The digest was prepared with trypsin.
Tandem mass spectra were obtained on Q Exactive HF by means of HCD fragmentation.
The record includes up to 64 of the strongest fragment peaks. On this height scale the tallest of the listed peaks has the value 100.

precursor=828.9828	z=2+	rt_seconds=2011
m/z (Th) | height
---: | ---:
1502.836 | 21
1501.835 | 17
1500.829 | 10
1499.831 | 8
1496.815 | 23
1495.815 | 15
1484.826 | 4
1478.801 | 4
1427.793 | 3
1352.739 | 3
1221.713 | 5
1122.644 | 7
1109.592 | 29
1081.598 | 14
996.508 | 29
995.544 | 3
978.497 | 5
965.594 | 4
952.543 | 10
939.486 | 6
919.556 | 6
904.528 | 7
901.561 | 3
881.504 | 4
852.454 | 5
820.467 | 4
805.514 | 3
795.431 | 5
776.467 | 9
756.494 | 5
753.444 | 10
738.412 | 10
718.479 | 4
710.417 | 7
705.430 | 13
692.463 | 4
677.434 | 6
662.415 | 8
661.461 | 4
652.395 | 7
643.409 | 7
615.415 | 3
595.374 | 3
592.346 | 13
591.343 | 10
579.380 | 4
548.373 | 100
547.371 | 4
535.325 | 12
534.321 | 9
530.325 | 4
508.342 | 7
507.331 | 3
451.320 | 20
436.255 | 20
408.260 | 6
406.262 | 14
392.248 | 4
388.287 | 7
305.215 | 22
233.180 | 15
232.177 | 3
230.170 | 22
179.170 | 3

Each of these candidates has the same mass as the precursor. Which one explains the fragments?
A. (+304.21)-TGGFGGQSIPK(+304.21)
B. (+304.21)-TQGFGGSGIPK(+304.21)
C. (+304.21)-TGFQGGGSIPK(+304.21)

B fits best.

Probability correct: 99%
Peak annotations:
  451.320 y1
  548.373 y2
  661.461 y3
  718.479 y4
  805.514 y5
  919.556 y7
  406.262 b1
  534.321 b2
  591.343 b3
  738.412 b4
  795.431 b5
  852.454 b6
  939.486 b7
  996.508 b8
  1109.592 b9
  978.497 b8-H2O
  710.417 a4
  1081.598 a9
  820.467 parent-NH3^2+
  305.215 cleaved tag